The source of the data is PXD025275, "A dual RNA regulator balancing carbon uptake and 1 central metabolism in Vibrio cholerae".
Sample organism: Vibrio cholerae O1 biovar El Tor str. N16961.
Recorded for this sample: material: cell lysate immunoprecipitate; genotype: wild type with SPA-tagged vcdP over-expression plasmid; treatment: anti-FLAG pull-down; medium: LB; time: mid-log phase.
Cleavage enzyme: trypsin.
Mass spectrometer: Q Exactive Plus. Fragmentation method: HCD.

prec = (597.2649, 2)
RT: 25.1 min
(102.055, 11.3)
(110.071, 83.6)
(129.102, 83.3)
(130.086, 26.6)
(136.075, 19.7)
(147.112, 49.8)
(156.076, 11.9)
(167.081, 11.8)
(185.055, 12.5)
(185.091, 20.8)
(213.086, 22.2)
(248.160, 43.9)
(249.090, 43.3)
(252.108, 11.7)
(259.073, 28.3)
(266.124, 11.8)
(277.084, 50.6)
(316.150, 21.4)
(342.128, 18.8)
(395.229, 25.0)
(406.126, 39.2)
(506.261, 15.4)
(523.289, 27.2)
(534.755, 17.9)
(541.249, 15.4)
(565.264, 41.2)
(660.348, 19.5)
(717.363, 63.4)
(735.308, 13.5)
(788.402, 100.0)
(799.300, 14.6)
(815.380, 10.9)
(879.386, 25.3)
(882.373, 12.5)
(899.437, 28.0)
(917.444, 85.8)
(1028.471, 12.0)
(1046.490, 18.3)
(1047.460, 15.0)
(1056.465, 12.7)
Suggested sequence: M(ox)EEAGHQFTK (very high, 99%)
Calculated monoisotopic mass: 1192.5183 Da
Precursor mass error: -2.5 ppm
Intensity explained: 83%
Backbone bonds with an ion: 9 of 9
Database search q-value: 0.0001
Protein match: ParA family protein (VC_A1115, Q9KKJ2)
Organism: Vibrio cholerae
Observed mass: 1192.515 Da
Residues the ladder does not order: none
Fragment ions:
  788.402 y7
  917.444 y8
  110.071 H immonium
  129.102 y1-H2O
  717.363 y6
  277.084 b2
  147.112 y1
  248.160 y2
  249.090 a2
  565.264 prec-CH4SO^2+
  406.126 b3
  259.073 b2-H2O
  899.437 y8-H2O
  523.289 y4
  130.086 y1-NH3
  395.229 y3
  213.086 b2-CH4SO
  660.348 y5
  342.128 b3-CH4SO
  1046.490 y9
  506.261 y4-NH3
  799.300 b7
  735.308 b7-CH4SO
  882.373 b8-CH4SO
  1028.471 y9-H2O
  266.124 int. HQ
  102.055 E immonium